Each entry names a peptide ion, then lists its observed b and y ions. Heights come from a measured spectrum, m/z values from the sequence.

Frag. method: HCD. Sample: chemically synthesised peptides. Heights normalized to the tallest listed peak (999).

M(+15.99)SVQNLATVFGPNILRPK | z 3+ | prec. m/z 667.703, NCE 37
> '894.552': 999 y8
> '1041.620': 899 y9
> '837.531': 639 y7
> '513.351': 360 y4
> '235.075': 330 b2
> '334.143': 290 b3
> '419.269': 290 y7++
> '576.245': 250 b5
> '740.478': 250 y6
> '244.166': 240 y2
> '1241.736': 220 y11
> '447.780': 200 y8++
> '626.435': 190 y5
> '1140.689': 190 y10
> '689.329': 180 b6
> '400.267': 160 y3
> '1312.774': 150 y12
> '521.314': 140 y9++
> '462.202': 100 b4
> '760.366': 60 b7
> '147.113': 50 y1
> '861.413': 50 b8
> '570.848': 30 y10++
> '656.890': 30 y12++
> '770.454': 30 y14++
> '1425.858': 30 y13
> '621.372': 20 y11++
> '713.432': 20 y13++
> '834.483': 20 y15++
> '960.482': 20 b9
> '1539.901': 20 y14

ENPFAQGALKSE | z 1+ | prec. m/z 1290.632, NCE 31
> '1047.547': 999 y10
> '604.330': 729 y6
> '815.368': 709 b8
> '803.426': 430 y8
> '559.251': 390 b5
> '928.452': 390 b9
> '244.093': 380 b2
> '363.187': 320 y3
> '732.389': 320 y7
> '744.331': 310 b7
> '488.214': 300 b4
> '1143.579': 290 b11
> '687.310': 270 b6
> '476.271': 200 y4
> '341.146': 120 b3
> '547.309': 120 y5
> '1161.590': 120 y11
> '1056.547': 60 b10

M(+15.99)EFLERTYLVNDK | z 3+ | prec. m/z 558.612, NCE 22
> '699.375': 999 y11++
> '625.841': 500 y10++
> '569.299': 333 y9++
> '588.335': 250 y5
> '763.896': 250 y12++
> '277.085': 166 b2
> '424.154': 166 b3
> '475.251': 166 y4
> '504.777': 83 y8++

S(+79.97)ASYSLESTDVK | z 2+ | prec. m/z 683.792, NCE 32
> '878.447': 999 y8
> '246.181': 490 y2
> '791.415': 410 y7
> '1041.510': 390 y9
> '678.330': 340 y6
> '549.288': 300 y5
> '147.113': 280 y1
> '239.043': 160 b2
> '1128.542': 150 y10
> '326.075': 140 b3
> '361.208': 100 y3
> '462.256': 90 y4
> '521.259': 10 y9++

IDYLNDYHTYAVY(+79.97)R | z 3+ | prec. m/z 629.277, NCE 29
> '829.356': 999 y12++
> '886.869': 789 y13++
> '691.282': 709 y10++
> '747.824': 500 y11++
> '229.118': 360 b2
> '852.365': 290 y6
> '989.424': 230 y7
> '392.182': 220 b3
> '576.747': 220 y8++
> '751.317': 200 y5
> '495.216': 150 y7++
> '588.254': 150 y4
> '634.261': 150 y9++
> '418.149': 120 y2
> '175.119': 60 y1
> '517.217': 60 y3
> '1267.514': 40 y9

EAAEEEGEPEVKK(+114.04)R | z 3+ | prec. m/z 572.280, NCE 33
> '435.761': 999 y6++
> '870.516': 909 y6
> '657.836': 500 y10++
> '201.087': 420 b2
> '528.793': 410 y8++
> '593.315': 390 y9++
> '757.876': 280 y12++
> '722.357': 250 y11++
> '644.420': 140 y4
> '1056.580': 120 y8
> '545.352': 110 y3
> '773.463': 80 y5
> '175.119': 70 y1
> '272.124': 50 b3
> '999.558': 40 y7
> '1185.622': 40 y9
> '793.394': 30 y13++
> '322.714': 20 y4++
> '387.235': 20 y5++
> '401.167': 20 b4
> '500.283': 20 y7++
> '1314.665': 20 y10

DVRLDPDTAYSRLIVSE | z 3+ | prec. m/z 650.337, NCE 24
> '857.960': 999 b15++
> '808.426': 789 b14++
> '235.092': 619 y2
> '148.060': 220 y1
> '901.476': 190 b16++
> '334.161': 160 y3
> '751.884': 160 b13++
> '966.525': 120 y8
> '599.315': 90 b5
> '803.462': 80 y7
> '456.725': 70 b8++
> '811.394': 60 b7
> '492.243': 50 b9++
> '983.479': 50 b9
> '695.341': 40 b12++
> '912.442': 30 b8
> '716.430': 20 y6
> '1037.563': 20 y9
> '447.245': 10 y4

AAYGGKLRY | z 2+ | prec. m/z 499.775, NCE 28
> '428.737': 999 y7++
> '693.404': 370 y6
> '464.256': 310 y8++
> '856.468': 190 y7
> '347.206': 170 y6++
> '143.081': 100 b2
> '636.383': 100 y5
> '409.238': 60 b8++
> '451.266': 60 y3
> '306.145': 30 b3
> '579.361': 30 y4
> '182.081': 20 y1
> '318.695': 20 y5++
> '338.182': 20 y2
> '363.166': 20 b4
> '927.505': 10 y8

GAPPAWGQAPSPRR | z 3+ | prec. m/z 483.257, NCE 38
> '611.826': 999 y11++
> '563.299': 699 y10++
> '527.781': 649 y9++
> '175.119': 230 y1
> '434.741': 230 y8++
> '868.475': 80 y8
> '660.352': 60 y12++
> '129.066': 50 b2
> '306.682': 50 y5++
> '683.395': 50 y6
> '342.201': 40 y6++
> '406.230': 40 y7++
> '428.273': 40 y3
> '226.119': 30 b3
> '1054.554': 30 y9
> '637.309': 20 b7
> '811.453': 20 y7
> '1125.591': 10 y10

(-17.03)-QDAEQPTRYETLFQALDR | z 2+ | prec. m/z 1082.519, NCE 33
> '175.119': 999 y1
> '969.489': 849 y16++
> '869.450': 420 y14++
> '427.146': 160 b4
> '963.526': 160 y8
> '805.420': 130 y13++
> '1255.632': 120 y10
> '1989.919': 120 b17
> '749.394': 110 y6
> '474.267': 100 y4
> '1201.512': 90 b10
> '1415.644': 90 b12
> '298.103': 80 b3
> '602.326': 80 y5
> '1092.568': 80 y9
> '909.406': 70 b8
> '290.146': 60 y2
> '555.205': 60 b5
> '862.478': 60 y7
> '1302.560': 60 b11
> '1562.712': 60 b13
> '403.230': 50 y3
> '881.408': 50 b15++
> '706.370': 40 y11++
> '1690.771': 40 b14
> '651.784': 30 b11++
> '1761.808': 30 b15
> '933.971': 20 y15++
> '1072.469': 20 b9
> '708.326': 10 b12++